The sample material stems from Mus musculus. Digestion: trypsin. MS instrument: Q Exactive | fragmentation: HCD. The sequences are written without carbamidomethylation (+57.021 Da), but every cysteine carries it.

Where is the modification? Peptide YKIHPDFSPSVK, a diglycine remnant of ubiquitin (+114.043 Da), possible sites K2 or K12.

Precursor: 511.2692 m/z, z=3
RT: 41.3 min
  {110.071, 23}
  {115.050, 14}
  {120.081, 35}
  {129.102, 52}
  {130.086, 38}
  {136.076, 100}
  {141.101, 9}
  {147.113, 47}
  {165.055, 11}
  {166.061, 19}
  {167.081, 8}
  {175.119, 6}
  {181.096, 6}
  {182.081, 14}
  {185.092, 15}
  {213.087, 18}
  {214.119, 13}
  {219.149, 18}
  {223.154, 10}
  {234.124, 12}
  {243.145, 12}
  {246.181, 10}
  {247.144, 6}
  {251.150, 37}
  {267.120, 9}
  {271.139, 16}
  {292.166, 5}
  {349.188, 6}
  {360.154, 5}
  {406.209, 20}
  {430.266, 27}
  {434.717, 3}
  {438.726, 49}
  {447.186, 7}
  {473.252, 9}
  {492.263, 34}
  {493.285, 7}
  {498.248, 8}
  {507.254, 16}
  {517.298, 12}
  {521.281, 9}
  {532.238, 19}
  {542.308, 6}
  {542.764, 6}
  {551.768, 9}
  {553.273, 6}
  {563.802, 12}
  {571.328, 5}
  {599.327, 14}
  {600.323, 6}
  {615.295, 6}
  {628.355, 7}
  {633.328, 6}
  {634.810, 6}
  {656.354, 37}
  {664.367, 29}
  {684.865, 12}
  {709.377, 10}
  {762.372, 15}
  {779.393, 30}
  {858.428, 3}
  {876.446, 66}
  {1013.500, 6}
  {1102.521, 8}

A fit to y1 at 147.113, y8++ at 438.726 and y8 at 876.446 is obtained with K2 and not with K12. Site assignment: K2 (YK(+114.04)IHPDFSPSVK).

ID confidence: secure, 99%
Ions assigned: imm. H (110.071); imm. F (120.081); y1-H2O (129.102); y1-NH3 (130.086); imm. Y (136.076); y1 (147.113); int SP-H2O (167.081); int SP (185.092); int PD (213.087); int IH-CO (223.154); y2 (246.181); int IH (251.150); int PDF (360.154); b2 (406.209); y4 (430.266); b6++ (434.717); y8++ (438.726); int PDFS (447.186); int K(+114.04)IH (493.285); y9-H2O++ (498.248); y9++ (507.254); y5 (517.298); b8-H2O++ (542.764); b8++ (551.768); y10++ (563.802); a4 (628.355); b10-H2O++ (634.810); b4 (656.354); y6 (664.367); y11++ (684.865); y7-NH3 (762.372); y7 (779.393); y8-H2O (858.428); y8 (876.446); y9 (1013.500); b8 (1102.521)